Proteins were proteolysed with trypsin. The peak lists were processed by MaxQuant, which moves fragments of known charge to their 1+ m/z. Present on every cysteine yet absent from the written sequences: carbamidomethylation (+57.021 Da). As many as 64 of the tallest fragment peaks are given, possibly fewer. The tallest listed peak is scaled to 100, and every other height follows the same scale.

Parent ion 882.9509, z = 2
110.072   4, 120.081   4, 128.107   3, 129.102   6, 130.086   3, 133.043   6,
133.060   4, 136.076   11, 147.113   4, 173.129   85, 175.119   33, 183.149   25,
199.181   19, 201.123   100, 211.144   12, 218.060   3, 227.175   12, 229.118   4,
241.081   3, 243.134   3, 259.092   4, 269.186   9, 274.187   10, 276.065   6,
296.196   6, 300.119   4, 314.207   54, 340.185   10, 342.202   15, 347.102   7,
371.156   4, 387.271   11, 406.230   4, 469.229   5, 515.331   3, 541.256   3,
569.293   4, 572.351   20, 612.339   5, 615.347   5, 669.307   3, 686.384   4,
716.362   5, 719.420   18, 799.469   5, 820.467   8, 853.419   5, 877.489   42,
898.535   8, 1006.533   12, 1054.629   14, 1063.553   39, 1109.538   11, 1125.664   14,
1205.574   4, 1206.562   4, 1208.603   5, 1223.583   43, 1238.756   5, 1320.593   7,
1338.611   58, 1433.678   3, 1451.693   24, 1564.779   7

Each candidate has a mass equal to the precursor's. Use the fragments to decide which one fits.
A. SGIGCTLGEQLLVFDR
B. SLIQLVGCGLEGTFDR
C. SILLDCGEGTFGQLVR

C fits best. How many b and y ions match? 1 for A, 5 for B and 16 for C.

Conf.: near certain
Ions assigned: 175.12 [y1] | 274.19 [y2] | 387.27 [y3] | 515.33 [y4] | 572.35 [y5] | 719.42 [y6] | 820.47 [y7] | 877.49 [y8] | 1006.53 [y9] | 1063.55 [y10] | 1223.58 [y11] | 1338.61 [y12] | 1451.69 [y13] | 1564.78 [y14] | 201.12 [b2] | 314.21 [b3] | 1205.57 [y11-18] | 1206.56 [y11-17] | 1320.59 [y12-18] | 1433.68 [y13-18] | 296.20 [b3-18] | 173.13 [a2] | 199.18 [internal IL-28] | 218.06 [internal CG] | 227.18 [internal IL] | 229.12 [internal LD] | 276.07 [internal DC] | 342.20 [internal LLD] | 347.10 [internal CGE] | 120.08 [imm(F)] | 133.04 [imm(C(cam))]